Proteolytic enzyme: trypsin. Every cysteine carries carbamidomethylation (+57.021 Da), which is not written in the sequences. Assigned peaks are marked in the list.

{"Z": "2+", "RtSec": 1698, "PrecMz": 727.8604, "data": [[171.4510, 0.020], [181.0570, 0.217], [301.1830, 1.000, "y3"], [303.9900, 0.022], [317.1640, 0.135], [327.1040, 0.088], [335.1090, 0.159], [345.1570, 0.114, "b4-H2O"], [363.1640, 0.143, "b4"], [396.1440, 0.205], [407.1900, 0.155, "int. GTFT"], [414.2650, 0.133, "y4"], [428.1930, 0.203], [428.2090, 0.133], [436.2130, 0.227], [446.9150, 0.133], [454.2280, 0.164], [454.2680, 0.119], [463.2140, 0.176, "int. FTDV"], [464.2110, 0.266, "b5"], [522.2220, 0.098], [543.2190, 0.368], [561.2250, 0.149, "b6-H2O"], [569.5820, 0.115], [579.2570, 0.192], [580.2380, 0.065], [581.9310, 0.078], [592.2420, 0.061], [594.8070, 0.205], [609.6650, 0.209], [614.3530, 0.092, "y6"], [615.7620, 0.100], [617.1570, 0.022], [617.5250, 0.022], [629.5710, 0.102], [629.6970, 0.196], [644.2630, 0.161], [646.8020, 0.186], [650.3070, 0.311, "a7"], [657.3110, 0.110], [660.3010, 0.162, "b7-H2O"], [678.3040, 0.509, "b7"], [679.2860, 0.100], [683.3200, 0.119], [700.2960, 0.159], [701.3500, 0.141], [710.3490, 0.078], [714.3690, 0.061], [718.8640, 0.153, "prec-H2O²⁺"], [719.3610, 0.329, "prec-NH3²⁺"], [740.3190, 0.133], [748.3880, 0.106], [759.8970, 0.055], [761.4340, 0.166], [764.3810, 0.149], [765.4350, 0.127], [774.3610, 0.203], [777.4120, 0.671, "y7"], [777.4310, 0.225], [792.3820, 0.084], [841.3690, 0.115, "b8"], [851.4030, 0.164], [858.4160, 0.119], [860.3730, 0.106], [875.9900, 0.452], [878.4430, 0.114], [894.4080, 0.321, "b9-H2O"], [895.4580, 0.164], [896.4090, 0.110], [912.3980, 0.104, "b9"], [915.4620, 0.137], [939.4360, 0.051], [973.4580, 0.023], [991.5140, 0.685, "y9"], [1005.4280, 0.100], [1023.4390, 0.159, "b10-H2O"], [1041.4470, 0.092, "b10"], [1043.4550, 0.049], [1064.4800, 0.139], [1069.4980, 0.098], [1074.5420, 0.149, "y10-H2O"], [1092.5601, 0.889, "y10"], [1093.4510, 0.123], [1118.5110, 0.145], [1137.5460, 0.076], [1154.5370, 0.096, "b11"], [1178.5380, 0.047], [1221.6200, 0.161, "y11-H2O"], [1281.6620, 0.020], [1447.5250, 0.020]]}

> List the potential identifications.
GGTFTDVYAEIPGK, 99%

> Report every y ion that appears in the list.
y3, y4, y6, y7, y9 and y10.

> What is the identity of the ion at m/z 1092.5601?
Peak at m/z 1092.5601, assigned y10: the last 10 residues (TDVYAEIPGK), charge 1+.

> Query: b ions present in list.
b4, b5, b7, b8, b9, b10 and b11.